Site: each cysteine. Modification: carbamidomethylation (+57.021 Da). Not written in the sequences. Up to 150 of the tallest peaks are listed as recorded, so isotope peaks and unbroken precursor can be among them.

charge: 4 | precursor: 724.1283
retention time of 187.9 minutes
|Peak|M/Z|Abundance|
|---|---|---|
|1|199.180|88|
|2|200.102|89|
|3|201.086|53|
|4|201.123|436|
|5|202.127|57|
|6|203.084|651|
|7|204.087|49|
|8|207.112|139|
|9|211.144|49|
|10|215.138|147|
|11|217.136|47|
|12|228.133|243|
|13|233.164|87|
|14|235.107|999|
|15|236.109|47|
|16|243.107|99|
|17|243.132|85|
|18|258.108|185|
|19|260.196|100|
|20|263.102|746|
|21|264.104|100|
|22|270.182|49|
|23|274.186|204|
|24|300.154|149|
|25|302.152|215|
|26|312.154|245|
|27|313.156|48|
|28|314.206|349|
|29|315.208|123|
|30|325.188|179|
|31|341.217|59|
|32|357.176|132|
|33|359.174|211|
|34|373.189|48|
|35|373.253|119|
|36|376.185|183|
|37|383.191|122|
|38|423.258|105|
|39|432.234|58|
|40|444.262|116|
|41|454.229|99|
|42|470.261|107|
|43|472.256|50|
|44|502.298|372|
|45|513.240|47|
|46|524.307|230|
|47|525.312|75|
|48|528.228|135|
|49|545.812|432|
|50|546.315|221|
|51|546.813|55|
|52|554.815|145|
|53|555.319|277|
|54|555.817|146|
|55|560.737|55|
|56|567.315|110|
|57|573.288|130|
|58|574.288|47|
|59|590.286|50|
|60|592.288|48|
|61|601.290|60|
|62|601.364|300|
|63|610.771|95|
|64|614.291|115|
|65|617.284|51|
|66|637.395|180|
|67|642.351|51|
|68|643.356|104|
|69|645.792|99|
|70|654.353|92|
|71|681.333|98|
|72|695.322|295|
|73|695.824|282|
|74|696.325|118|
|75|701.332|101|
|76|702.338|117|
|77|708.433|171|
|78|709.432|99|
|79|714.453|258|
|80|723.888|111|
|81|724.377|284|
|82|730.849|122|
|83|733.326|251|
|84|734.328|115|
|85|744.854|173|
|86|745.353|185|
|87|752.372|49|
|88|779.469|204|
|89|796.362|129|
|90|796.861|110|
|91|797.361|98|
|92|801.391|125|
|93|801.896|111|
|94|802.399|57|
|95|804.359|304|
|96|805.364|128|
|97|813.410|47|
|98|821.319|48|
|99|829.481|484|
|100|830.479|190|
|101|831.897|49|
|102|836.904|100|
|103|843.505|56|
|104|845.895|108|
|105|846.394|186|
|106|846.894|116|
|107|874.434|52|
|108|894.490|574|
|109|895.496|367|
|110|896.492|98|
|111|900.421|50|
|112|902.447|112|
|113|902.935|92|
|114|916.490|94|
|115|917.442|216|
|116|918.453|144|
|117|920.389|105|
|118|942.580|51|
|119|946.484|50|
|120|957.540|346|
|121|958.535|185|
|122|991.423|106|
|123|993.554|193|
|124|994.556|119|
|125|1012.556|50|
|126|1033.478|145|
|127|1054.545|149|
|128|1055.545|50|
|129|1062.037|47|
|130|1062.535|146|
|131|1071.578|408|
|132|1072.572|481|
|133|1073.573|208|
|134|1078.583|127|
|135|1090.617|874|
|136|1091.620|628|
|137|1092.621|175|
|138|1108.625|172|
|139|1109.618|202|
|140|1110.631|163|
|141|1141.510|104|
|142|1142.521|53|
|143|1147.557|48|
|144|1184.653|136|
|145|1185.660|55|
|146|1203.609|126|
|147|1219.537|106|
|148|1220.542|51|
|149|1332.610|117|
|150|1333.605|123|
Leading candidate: MAVGIEGIEGSTHGHDVIPVDAALTYLK [almost certain, 99%]
Formula: C128H205N33O41S
Theoretical neutral mass: 2892.4691 Da
Precursor error: +5.2 ppm
Backbone bonds with an ion: 17 of 27
Residues the ladder does not order: M1-A2, G7-I8, E9-D16, L27-K28
Assignments: 203.084 is b2, 204.087 is b2+i, 228.133 is internal-AVG, 258.108 is internal-DAA, 260.196 is y2, 270.182 is internal-VGI, 300.154 is internal-GIE, 302.152 is b3, 312.154 is internal-PVD, 313.156 is internal-PVD+i, 341.217 is internal-AVGI, 357.176 is internal-GIEG, 359.174 is b4, 383.191 is internal-PVDA, 423.258 is y3, 444.262 is a5, 454.229 is internal-PVDAA, 472.256 is b5, 524.307 is y4, 525.312 is y4+i, 545.812 is y10^2, 546.315 is y10^2+i, 546.813 is y10^2+2i, 567.315 is internal-PVDAAL, 601.290 is b6, 637.395 is y5, 708.433 is y6, 709.432 is y6+i, 779.469 is y7, 796.362 is b16^2, 796.861 is b16^2+i, 797.361 is b16^2+2i, 836.904 is b17-H2O^2, 845.895 is b17^2, 846.394 is b17^2+i, 846.894 is b17^2+2i, 894.490 is y8, 895.496 is y8+i, 896.492 is y8+2i, 902.447 is b18^2, 916.490 is y17-H2O^2, 993.554 is y9, 994.556 is y9+i, 1062.037 is y20^2, 1090.617 is y10, 1091.620 is y10+i, 1092.621 is y10+2i

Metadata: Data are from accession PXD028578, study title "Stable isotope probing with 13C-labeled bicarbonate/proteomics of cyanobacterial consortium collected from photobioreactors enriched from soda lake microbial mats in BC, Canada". Stable isotope probing with 13C-bicarbonate combined with metaproteomics was used to follow carbon transfer from the cyanobacterium Candidatus Phormidium alkaliphilum to heterotrophic members of an alkaliphilic soda-lake consortium. Cultures from a stirred photobioreactor received 2% 13C bicarbonate under a 16:8 h light:dark cycle. Samples were taken initially and at the end of each day and night over two days. Experimental condition: organism: cyanobacterial consortium (Candidatus Phormidium alkaliphilum with heterotrophic bacteria); material: cell pellet; treatment: 13C-bicarbonate (2% 13C); setting: stirred photobioreactor, 16:8 h light:dark. The proteins had been digested by trypsin. Recorded with HCD fragmentation (instrument: Q Exactive).